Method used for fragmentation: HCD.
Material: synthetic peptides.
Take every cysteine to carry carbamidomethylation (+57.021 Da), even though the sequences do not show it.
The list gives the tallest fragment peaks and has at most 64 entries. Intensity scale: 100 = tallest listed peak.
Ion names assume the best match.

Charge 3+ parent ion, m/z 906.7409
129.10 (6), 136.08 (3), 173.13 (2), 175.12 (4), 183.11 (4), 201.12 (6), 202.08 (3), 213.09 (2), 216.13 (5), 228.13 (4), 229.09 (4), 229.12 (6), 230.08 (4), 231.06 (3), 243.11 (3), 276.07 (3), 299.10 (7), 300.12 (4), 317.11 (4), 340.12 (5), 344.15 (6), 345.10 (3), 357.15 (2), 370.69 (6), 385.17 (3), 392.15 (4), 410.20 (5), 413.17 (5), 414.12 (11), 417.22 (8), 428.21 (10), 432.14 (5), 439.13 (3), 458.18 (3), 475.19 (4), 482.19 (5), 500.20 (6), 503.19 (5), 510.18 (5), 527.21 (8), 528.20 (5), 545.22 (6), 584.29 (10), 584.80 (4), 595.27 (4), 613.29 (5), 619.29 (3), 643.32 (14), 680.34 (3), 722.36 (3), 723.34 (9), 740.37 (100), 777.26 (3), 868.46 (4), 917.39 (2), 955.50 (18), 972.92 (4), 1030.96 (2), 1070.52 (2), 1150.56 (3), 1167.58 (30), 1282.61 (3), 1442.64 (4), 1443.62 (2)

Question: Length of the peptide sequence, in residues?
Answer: 23 amino acid residues.

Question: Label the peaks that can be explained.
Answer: 175.12: y1 +R; 417.22: y3 +NQ; 643.32: y5 +PE; 740.37: y6 +P; 370.69: y6++; 868.46: y7 +K; 955.50: y8 +S; 1070.52: y9 +D; 1167.58: y10 +P; 584.29: y10++; 1282.61: y11 +D; 1442.64: y12 +C; 917.39: y15++ +NNY; 1030.96: y17++ +VQ; 229.12: b2 +LD; 344.15: b3 +D; 545.22: b5 +NS; 722.36: y6-H2O; 723.34: y6-NH3; 1150.56: y10-NH3; 972.92: y16-NH3++; 527.21: b5-H2O; 528.20: b5-NH3; 201.12: a2; 202.08: internal-NS; 213.09: internal-DP; 216.13: internal-SK; 228.13: internal-VQ; 229.09: internal-NN; 230.08: internal-DN; 231.06: internal-DD; 243.11: internal-QN; 276.07: internal-CD; 299.10: internal-DNS-H2O; 300.12: internal-PDS; 317.11: internal-DNS; 345.10: internal-DDN; 357.15: internal-QNN; 392.15: internal-NNY; 428.21: internal-PDSK; 432.14: internal-DDNS; 439.13: internal-YCD; 136.08: imm(Y)

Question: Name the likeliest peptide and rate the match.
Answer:
  LDDNSIVQNNYCDPDSKPPENQR, confident

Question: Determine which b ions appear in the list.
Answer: b2, b3 and b5.